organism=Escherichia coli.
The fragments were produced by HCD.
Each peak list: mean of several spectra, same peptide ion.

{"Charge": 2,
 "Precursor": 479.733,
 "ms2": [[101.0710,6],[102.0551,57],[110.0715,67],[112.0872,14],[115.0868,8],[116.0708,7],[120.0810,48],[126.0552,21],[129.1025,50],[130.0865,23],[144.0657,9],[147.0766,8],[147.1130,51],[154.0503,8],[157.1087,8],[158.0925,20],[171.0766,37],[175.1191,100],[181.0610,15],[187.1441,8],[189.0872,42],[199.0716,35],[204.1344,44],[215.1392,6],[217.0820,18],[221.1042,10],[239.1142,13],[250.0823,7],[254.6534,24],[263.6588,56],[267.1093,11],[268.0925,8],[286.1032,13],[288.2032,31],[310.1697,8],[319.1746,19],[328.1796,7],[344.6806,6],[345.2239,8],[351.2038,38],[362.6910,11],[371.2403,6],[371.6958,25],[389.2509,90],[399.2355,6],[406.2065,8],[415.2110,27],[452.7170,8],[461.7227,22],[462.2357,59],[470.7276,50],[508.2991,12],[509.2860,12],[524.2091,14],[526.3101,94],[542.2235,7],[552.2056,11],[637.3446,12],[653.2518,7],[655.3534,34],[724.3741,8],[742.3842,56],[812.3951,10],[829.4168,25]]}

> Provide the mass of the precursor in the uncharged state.
(m/z − 1.00728) × 2 = 957.451 Da.

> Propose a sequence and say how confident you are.
#1 ESSEHTLR - 99%

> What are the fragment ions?
102.0551: a1 | 110.0715: imm H | 112.0872: imm R-NH3 | 157.1087: y1-H2O | 158.0925: y1-NH3 | 175.1191: y1 | 187.1441: internal TL-CO | 189.0872: a2 | 199.0716: b2-H2O | 215.1392: internal TL | 217.0820: b2 | 221.1042: internal HT-H2O | 239.1142: internal HT | 254.6534: y4-H2O^2 | 263.6588: y4^2 | 267.1093: internal EH | 286.1032: b3-H2O | 288.2032: y2 | 319.1746: y5-H2O^2 | 328.1796: y5^2 | 362.6910: y6-H2O^2 | 371.2403: y3-H2O | 371.6958: y6^2 | 389.2509: y3 | 406.2065: y7-H2O^2 | 415.2110: y7^2 | 470.7276: p-H2O^2 | 508.2991: y4-H2O | 509.2860: y4-NH3 | 526.3101: y4 | 552.2056: b5-H2O | 637.3446: y5-H2O | 653.2518: b6-H2O | 655.3534: y5 | 724.3741: y6-H2O | 742.3842: y6 | 812.3951: y7-NH3 | 829.4168: y7

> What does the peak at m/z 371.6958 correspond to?
The ion y6^2 accounts for m/z 371.6958: the last 6 residues (SEHTLR), charge 2+.

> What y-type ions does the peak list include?
y1, y2, y3, y4, y5, y6 and y7.

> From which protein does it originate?
1-phosphofructokinase (fruK, P0AEW9), residues 269 to 276.

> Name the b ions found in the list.
b2.